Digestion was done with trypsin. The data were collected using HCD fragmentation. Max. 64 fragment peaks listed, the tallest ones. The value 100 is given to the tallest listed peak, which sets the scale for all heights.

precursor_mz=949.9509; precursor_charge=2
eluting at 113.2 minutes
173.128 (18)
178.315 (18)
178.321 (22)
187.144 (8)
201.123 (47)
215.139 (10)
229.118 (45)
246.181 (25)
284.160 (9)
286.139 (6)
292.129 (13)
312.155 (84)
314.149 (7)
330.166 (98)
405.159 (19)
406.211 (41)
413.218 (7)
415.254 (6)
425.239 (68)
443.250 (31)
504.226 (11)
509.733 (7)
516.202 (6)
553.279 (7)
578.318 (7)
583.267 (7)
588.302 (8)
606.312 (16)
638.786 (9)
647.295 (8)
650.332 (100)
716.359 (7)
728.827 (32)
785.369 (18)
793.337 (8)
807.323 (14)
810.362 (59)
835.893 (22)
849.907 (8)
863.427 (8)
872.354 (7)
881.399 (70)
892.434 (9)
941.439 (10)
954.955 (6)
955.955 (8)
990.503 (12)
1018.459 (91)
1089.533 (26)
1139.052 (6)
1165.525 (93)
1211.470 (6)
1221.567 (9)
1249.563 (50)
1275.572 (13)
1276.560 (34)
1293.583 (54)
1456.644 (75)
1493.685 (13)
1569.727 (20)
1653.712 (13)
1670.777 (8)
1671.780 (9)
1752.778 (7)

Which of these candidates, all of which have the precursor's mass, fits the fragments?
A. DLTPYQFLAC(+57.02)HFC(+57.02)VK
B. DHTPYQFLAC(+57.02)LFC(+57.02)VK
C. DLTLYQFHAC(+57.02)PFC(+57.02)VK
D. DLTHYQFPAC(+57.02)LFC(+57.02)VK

C: DLTLYQFHAC(+57.02)PFC(+57.02)VK. Count of matched b and y ions: 13 for A, 7 for B, 28 for C and 13 for D.

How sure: 99%
Fragment annotation:
246.181  y2
406.211  y3
553.279  y4
650.332  y5
810.362  y6
881.399  y7
1018.459  y8
509.733  y8(2+)
1165.525  y9
583.267  y9(2+)
1293.583  y10
647.295  y10(2+)
1456.644  y11
728.827  y11(2+)
1569.727  y12
785.369  y12(2+)
1670.777  y13
835.893  y13(2+)
892.434  y14(2+)
229.118  b2
330.166  b3
443.250  b4
606.312  b5
1089.533  b9
1249.563  b10
1493.685  b12
1653.712  b13
1752.778  b14
793.337  y6-17
1276.560  y10-17
638.786  y10-17(2+)
312.155  b3-18
425.239  b4-18
588.302  b5-18
716.359  b6-18
863.427  b7-18
201.123  a2
415.254  a4
578.318  a5
1221.567  a10
941.439  parent-17(2+)
187.144  LT-28 internal
215.139  LT internal
292.129  YQ internal
405.159  C(+57.02)PF internal
504.226  PFC(+57.02)V internal
516.202  FHAC(+57.02) internal
1671.780  y13 isotope